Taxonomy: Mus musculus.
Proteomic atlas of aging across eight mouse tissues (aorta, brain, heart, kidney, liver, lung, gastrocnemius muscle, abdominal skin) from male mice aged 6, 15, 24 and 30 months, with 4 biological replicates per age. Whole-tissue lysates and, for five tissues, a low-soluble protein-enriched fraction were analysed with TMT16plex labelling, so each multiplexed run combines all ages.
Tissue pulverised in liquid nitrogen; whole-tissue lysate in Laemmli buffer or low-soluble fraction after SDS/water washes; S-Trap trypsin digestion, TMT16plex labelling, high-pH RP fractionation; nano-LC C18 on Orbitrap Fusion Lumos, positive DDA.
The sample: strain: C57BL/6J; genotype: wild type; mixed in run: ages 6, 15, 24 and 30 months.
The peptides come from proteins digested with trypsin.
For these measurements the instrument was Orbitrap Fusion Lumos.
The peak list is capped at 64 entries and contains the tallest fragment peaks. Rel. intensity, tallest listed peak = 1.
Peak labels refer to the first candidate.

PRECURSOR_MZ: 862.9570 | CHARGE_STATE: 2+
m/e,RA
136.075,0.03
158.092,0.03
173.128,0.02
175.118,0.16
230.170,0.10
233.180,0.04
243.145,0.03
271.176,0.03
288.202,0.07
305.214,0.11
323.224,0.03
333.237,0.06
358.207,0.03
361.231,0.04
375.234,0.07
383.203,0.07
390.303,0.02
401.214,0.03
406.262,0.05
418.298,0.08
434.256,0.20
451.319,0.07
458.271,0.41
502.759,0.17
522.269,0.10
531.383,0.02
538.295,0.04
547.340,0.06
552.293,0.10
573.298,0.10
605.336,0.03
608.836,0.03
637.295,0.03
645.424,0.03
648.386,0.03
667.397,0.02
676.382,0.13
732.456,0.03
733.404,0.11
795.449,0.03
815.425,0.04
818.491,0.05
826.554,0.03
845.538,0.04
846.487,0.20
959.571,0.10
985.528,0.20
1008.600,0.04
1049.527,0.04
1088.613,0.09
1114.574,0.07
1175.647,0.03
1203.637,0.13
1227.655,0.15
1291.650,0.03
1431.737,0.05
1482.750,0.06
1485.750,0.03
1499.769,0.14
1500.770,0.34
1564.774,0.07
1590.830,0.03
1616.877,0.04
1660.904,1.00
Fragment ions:
y1 +R	175.118
y2 +I	288.202
y3 +S	375.234
y4 +M(ox)	522.269
y5 +D	637.295
y9	1049.527
y11 +LE	1291.650
b1 +(tmtpro)-E	434.256
b2 +L	547.340
b3 +E	676.382
b4 +G	733.404
b5 +L	846.487
b6 +L	959.571
b7 +E	1088.613
b8 +D	1203.637
y1-NH3	158.092
y2-NH3	271.176
y3-NH3	358.207
y4-CH4SO	458.271
y5-CH4SO	573.298
y7-CH4SO	815.425
y9-CH4SO	985.528
y10-CH4SO	1114.574
y11-CH4SO	1227.655
a1	406.262
a3	648.386
a5	818.491
a8	1175.647
intact tag	305.214
Rank 1: (tmtpro)-ELEGLLEDM(ox)SIR (near certain)
PTMs: a TMTpro tag on the N-terminus and oxidation on M9; Chemical formula: C67[13C]7H126N16[15N]2O26S; Calculated mass: 1723.8987 Da; Precursor mass error: +0.4 ppm; Share of listed intensity explained: 48%; Protein's organism: Mus musculus; Precursor neutral mass: 1723.899 Da; Residues the ladder does not order: none